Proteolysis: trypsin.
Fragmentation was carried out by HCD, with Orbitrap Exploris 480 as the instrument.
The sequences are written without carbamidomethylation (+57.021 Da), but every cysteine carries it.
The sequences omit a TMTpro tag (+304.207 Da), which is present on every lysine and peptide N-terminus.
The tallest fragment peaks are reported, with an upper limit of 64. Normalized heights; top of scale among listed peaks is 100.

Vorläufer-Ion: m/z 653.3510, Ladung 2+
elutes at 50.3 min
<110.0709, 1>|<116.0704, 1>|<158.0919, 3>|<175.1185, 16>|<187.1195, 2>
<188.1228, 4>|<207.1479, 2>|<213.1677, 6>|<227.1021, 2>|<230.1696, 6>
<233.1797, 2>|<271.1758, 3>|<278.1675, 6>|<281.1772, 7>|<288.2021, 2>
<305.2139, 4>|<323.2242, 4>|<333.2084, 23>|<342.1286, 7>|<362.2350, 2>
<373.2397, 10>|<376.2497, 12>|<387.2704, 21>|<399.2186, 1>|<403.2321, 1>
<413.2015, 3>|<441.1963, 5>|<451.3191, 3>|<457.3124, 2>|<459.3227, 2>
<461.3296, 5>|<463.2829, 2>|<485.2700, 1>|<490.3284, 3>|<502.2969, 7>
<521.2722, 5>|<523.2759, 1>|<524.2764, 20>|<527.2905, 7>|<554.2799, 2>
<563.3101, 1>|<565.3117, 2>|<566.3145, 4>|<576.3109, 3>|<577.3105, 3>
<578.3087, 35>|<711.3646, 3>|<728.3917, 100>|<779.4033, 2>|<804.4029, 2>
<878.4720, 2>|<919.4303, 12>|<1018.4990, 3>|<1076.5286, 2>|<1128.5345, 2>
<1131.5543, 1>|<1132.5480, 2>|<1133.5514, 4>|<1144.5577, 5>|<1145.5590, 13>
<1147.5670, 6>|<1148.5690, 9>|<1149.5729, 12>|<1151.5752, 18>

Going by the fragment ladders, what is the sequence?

Neutral mass 1304.687 Da (precursor m/z 653.3510, 2+).

y-ion ladder, read starting at the C-terminus, from H2O plus a proton (19.018):
y1 175.1185: +156.1007 = R
y2 288.2021: +113.0836 = L/I
y3 387.2704: +99.0683 = V
y4 502.2969: +115.0265 = D
y6 728.3917: +226.0948 = tentatively E + P, order unknown
Last y ion to MH+: 577.30 = tentatively C(+57.02) + L/I, or S + W, after taking off the terminal +304.21, order unknown

The b ions, taken from the N-terminus, build up from a proton (1.007):
b1 362.2350: +361.2277 = G with the terminal +304.21
b2 463.2829: +101.0479 = T
b3 578.3087: +115.0258 = D
b5 804.4029: +226.0942 = tentatively E + P, order unknown
b6 919.4303: +115.0274 = D
b7 1018.4990: +99.0687 = V
From: last b ion; to: whole peptide (MH+ - H2O); difference: 269.19 = tentatively L/I + R, order unknown

The steps fix GTD<gap 226.0942>DVLR, where a mass stands for residues that they leave open. L = Leu or Ile.

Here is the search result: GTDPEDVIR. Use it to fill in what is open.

226.0942: PE, 226.095 by calculation
The whole peptide comes to 1304.690 Da, against 1304.687 measured.

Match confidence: very high, 99%
Assignments: y1+ (175.1185); y2+ (288.2021); y3+ (387.2704); y4+ (502.2969); y6+ (728.3917); b1+ (362.2350); b2+ (463.2829); b3+ (578.3087); b5+ (804.4029); b6+ (919.4303); b7+ (1018.4990); y1-NH3+ (158.0919); y2-NH3+ (271.1758); y4-NH3+ (485.2700); y6-NH3+ (711.3646); int. PE (227.1021); int. DPE (342.1286); int. PEDV (441.1963); int. PEDVI (554.2799); tag ion (305.2139)